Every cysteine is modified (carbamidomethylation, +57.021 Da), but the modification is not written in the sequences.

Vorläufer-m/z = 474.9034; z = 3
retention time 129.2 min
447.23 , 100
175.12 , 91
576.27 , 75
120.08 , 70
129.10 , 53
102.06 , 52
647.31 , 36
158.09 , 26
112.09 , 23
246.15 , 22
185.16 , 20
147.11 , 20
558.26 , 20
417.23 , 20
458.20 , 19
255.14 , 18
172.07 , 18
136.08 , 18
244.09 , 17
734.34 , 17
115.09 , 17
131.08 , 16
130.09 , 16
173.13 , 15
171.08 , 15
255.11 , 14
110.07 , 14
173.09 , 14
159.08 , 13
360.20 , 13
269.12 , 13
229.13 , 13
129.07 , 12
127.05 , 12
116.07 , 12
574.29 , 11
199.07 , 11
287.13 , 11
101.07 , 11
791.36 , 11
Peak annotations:
175.12: y1 +R
246.15: y2 +A
360.20: y3 +N
447.23: y4 +S
576.27: y5 +E
647.31: y6 +A
734.34: y7 +S
791.36: y8 +G
158.09: y1-NH3
229.13: y2-NH3
558.26: y5-H2O
131.08: internal SA-CO
159.08: internal SA
244.09: internal NE
102.06: imm(E)
112.09: imm(R-NH3)
120.08: imm(F)
Proposed peptide: IKNEFGSAESNAR
ID confidence: 0.98
Not ruled out: none
Modifications: none
Theoretical neutral mass: 1421.6899 Da
Mass error: -1.1 ppm
Intensity explained: 61%
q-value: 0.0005

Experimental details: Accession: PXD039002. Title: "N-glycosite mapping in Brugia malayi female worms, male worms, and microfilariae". Origin (species): Brugia malayi. The sample: material: whole worms; time: adult male; treatment: PNGase F deglycosylation in 18O water; extract: total tryptic peptides (no enrichment). Enzyme: trypsin. Tandem mass spectra were obtained on Q Exactive.